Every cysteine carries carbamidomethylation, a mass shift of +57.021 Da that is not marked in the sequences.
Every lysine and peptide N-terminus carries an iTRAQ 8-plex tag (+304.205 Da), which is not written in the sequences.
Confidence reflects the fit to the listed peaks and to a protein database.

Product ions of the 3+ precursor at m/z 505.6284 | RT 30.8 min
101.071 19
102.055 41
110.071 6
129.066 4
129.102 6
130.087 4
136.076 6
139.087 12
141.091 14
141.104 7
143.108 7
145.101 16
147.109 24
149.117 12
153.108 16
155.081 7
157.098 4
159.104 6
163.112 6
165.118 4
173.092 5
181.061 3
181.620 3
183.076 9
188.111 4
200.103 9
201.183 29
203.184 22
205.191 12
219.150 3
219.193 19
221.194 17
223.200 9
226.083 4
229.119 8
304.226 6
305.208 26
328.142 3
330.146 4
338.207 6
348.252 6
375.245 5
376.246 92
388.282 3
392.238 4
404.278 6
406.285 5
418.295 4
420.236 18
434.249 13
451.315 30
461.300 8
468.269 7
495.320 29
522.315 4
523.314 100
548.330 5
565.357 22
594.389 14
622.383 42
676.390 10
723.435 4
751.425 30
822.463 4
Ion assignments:
- 101.071: immonium Q
- 102.055: immonium E
- 200.103: int. AQ
- 229.119: int. VE
- 305.208: whole tag
- 348.252: a1
- 376.246: b1
- 451.315: y1
- 495.320: a2
- 523.314: b2
- 548.330: y2-NH3
- 565.357: y2
- 594.389: a3
- 622.383: b3
- 676.390: y3-NH3
- 751.425: b4
- 822.463: b5
Peptide: AFVEAQNK (prob. 0.99)
Error: -5.3 ppm | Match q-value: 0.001 | Observed mass: 1513.863 Da | Residues whose order the peaks leave open: none

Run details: This sample is of Capra hircus origin. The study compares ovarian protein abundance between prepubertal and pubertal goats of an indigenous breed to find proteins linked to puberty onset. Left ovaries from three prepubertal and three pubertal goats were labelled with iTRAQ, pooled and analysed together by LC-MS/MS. The proteins were cleaved with trypsin. Note that the instrument was Q Exactive HF.